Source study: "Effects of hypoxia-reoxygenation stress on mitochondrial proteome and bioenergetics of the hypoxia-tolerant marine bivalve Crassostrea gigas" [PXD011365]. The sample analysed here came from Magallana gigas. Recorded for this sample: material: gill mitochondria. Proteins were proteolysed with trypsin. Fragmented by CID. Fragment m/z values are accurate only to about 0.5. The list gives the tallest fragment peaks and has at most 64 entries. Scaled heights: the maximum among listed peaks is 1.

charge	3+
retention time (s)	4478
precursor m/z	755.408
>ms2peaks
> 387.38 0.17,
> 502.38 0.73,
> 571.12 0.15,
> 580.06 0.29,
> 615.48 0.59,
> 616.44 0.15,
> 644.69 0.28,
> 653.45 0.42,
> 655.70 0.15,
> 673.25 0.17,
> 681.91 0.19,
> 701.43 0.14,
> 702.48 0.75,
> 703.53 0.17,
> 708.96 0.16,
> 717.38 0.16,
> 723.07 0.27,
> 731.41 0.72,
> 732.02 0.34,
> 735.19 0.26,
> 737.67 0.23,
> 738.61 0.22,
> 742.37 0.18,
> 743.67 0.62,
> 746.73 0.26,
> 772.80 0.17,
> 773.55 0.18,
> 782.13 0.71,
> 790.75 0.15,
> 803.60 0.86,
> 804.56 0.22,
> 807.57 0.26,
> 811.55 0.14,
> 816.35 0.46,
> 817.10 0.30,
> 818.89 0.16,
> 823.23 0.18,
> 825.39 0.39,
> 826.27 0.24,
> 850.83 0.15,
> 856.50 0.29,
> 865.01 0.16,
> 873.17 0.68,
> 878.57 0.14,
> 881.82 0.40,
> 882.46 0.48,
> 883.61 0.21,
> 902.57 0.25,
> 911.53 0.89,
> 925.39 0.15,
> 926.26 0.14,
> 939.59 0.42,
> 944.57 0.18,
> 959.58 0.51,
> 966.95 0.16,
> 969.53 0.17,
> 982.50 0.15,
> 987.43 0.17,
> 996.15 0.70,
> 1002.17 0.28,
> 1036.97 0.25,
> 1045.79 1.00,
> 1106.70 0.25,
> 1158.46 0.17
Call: NAFNENKINIFGVTSLDIVR
Estimated probability: 99%
Molecular formula: C101H162N28O31; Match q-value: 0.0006; Order not fixed by the main ion series: N1-F3, N4-I10
Fragment annotation: b(19)(2+) (1045.79) | y(7) (803.60) | y(6) (702.48) | y(4) (502.38) | b(13)(2+) (731.41) | b(14)(2+) (782.13) | b(18)(2+) (996.15) | b(16)-18(2+) (873.17) | y(5) (615.48) | y(9) (959.58) | b(16)(2+) (882.46) | b(17)(2+) (939.59) | b(11)(2+) (653.45) | b(15)(2+) (825.39) | b(10)(2+) (580.06) | y(8) (902.57) | y(10) (1106.70) | y(7)+i (804.56) | b(12)(2+) (681.91) | y(3) (387.38) | y(6)+i (703.53) | y(17)(2+) (966.95) | y(5)+i (616.44)